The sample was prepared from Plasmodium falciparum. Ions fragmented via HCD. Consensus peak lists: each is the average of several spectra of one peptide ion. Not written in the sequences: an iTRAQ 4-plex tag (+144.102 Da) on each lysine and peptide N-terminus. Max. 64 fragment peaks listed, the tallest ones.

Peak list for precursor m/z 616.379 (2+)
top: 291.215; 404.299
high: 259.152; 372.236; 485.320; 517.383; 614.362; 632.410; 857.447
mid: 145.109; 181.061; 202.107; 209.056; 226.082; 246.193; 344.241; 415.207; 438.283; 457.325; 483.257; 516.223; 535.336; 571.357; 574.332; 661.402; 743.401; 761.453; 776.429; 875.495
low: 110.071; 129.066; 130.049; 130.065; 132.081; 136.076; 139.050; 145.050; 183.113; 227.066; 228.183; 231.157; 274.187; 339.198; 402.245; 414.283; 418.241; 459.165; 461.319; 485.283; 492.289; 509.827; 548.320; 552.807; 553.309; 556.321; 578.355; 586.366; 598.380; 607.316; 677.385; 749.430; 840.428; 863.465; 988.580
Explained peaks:
* 404.299 = y2+
* 291.215 = y1+
* 517.383 = y3+
* 632.410 = y4+
* 145.109 = intact tag
* 875.495 = y6+
* 761.453 = y5+
* 988.580 = y7+
* 274.187 = y1-NH3+
Sequence: VLNEDIIK
Match confidence: very strong
Mods: only the fixed ones; Monoisotopic mass: 1230.7427 Da; Explained intensity: 40%